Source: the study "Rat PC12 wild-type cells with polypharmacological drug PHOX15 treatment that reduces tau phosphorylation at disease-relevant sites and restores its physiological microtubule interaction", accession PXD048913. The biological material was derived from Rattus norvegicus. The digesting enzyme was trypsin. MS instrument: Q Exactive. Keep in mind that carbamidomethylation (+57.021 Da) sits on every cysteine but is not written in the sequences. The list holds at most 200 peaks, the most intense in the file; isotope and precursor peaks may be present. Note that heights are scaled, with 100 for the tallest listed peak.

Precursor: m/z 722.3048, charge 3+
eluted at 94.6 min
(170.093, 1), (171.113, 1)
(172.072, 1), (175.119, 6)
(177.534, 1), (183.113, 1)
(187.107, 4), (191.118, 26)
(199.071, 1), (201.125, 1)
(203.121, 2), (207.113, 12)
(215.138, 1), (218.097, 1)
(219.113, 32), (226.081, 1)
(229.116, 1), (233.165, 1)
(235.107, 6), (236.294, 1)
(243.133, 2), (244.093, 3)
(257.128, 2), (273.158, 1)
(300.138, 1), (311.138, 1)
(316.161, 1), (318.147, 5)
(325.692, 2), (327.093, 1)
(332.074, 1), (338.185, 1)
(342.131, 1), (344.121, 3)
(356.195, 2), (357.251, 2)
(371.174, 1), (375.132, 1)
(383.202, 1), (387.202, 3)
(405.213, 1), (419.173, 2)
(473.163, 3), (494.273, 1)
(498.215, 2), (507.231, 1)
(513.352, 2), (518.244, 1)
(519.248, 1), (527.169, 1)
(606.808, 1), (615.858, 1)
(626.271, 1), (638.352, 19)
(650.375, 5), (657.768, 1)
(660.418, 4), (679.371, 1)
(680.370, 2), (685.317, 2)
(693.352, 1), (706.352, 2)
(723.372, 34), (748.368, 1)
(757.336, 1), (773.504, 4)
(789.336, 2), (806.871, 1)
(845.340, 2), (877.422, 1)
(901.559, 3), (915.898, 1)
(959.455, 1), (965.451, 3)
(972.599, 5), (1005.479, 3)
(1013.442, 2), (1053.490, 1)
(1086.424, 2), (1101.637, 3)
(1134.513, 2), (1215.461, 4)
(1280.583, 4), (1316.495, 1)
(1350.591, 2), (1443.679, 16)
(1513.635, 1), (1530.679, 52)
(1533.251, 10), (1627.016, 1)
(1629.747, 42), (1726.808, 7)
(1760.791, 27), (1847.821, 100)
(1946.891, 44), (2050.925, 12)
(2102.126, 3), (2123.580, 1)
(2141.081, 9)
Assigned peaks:
| m/z | ion |
|---|---|
| 175.119 | y1+ |
| 207.113 | a2+ |
| 235.107 | b2+ |
| 338.185 | y2+ |
| 498.215 | y3+ |
| 626.271 | y4+ |
| 657.768 | y9++ |
| 789.336 | y5+ |
| 1086.424 | y7+ |
| 1215.461 | y8+ |
Matches:
1. SFLENMEVECHYQCYR - 90%
Elemental formula: C92H133N25O30S3
Error: +5.2 ppm
Bonds covered: 9 of 15
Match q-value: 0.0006
Protein match: Cytochrome c oxidase assembly factor 7 (Coa7, A6JYU7)
Species: Rattus norvegicus
Order not shown by the fragments: S1-F2, L3-E7, C10-H11
Looks chimeric with: AFVSMVYSEEGAEDRTFAR, charge 3, m/z 722.34; its peaks: b2+ 219.113, b4+ 405.213, y4+ 494.273, y5+ 650.375, y11+ 1280.583, y13+ 1530.679, y14+ 1629.747, y15+ 1760.791, y16+ 1847.821, y17+ 1946.891